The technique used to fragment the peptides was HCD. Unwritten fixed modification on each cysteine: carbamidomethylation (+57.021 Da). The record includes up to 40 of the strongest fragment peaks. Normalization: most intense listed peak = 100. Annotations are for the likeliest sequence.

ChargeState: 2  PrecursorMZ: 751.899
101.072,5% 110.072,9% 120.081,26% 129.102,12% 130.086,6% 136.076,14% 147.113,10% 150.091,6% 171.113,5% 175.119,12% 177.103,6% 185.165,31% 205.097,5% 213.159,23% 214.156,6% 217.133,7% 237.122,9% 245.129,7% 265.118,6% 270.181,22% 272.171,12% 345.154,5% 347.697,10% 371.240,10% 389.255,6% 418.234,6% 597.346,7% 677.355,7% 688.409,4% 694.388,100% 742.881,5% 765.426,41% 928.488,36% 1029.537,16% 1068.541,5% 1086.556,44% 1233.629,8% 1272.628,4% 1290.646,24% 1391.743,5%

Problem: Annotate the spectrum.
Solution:
imm. F 120.081
imm. Y 136.076
internal LG 171.113
y1 175.119
internal GF-CO 177.103
a2 185.165
internal GF 205.097
b2 213.159
internal TY-CO 237.122
internal TY 265.118
b3 270.181
y2 272.171
y3 371.240
y6-NH3 677.355
y6 694.388
y7 765.426
y8 928.488
y9 1029.537
y10-H2O 1068.541
y10 1086.556
y11 1233.629
y12-H2O 1272.628
y12 1290.646

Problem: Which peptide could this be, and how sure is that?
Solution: VLGFGTYAPPEVPR
How sure: probable, 90%

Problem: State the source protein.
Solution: Aldo-keto reductase family 1 member C3 (AKR1C3, P42330), residues 18 to 31; the same sequence is also encoded elsewhere (other genes: 1).